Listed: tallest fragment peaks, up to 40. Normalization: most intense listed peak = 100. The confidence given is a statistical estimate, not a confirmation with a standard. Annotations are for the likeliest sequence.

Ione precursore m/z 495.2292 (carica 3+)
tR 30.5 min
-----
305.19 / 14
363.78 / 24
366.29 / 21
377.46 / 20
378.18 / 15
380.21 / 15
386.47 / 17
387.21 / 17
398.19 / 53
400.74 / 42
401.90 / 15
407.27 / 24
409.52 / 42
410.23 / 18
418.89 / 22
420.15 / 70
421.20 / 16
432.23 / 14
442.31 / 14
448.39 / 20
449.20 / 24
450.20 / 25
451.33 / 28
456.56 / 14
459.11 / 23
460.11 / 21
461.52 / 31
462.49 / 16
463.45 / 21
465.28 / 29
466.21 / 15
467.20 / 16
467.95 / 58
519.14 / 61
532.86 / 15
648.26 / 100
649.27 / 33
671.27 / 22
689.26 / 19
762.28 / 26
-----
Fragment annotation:
648.26  y6
420.15  y4
519.14  y5
398.19  y7^2
649.27  y6 iso1
418.89  b7^2
689.26  b6
421.20  y4 iso1
532.86  b9^2
305.19  y3
Likeliest peptide: SLHYSTM(ox)EVDASK
Assignment confidence: high
Other candidates: none
Modifications: oxidation on M7; Calculated monoisotopic mass: 1482.6661 Da; Explained intensity: 37%; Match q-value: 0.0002; From protein: Uncharacterized protein (TCDM_10537, V5D2Y5); Residues: 250-262; Observed mass: 1482.666 Da

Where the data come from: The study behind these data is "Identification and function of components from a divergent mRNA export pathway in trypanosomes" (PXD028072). The sample originates from Trypanosoma cruzi Dm28c. Sample conditions: strain: Dm28c; genotype: wild type. Protein cleavage by trypsin. Analysis was carried out on LTQ Orbitrap XL ETD. Fragments were measured at unit resolution, so match them within 0.5 m/z.